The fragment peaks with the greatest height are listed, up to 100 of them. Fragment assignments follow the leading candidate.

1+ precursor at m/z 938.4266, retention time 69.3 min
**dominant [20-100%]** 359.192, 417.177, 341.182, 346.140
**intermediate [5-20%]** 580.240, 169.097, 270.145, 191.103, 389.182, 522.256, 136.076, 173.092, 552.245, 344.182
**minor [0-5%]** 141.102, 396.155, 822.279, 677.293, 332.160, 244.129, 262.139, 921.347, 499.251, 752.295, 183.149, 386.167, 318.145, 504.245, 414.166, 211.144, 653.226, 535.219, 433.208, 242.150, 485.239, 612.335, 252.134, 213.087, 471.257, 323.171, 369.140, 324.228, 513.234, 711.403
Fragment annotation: y2 +TA 191.103 | y3 +A 262.139 | y4 +P 359.192 | y5 +Y 522.256 | b3 +(pyro)-QAY 346.140 | b4 +A 417.177 | b5 +Y 580.240 | b6 +P 677.293 | y2-H2O 173.092 | y3-H2O 244.129 | y4-H2O 341.182 | y5-H2O 504.245 | a3 318.145 | a4 389.182 | a5 552.245 | PA-CO internal 141.102 | PA internal 169.097 | PAT-H2O internal 252.134 | PAT internal 270.145 | AYP internal 332.160 | YPAT internal 433.208 | imm Y 136.076
Candidate peptides:
1) (pyro)-QAYAYPATA, probability 99%
Chemical formula: C44H59N9O14
Precursor error: +1.3 ppm
Intensity explained: 90%
Bonds covered: 5 of 8
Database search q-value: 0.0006
Protein match: Probable ATP-dependent RNA helicase DDX5 (DDX5, P17844)
Position in protein: 591-599
Precursor neutral mass: 937.419 Da

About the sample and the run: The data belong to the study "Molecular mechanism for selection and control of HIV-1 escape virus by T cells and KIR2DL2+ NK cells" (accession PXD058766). The study covers Homo sapiens and Human immunodeficiency virus 1. Conditions of this sample: strain: CD4.221-C*12:02; material: B lymphoblastoid cells; treatment: HIV-1 NL4-3 PolV472A infection; genotype: virus Pol V472A mutant; time: 3 days post infection; extract: HLA class I peptides (W6/32 immunoprecipitation); fraction: odd fraction pool. The spectra come from peptides that were not subjected to protease digestion. Instrument used: Q Exactive HF.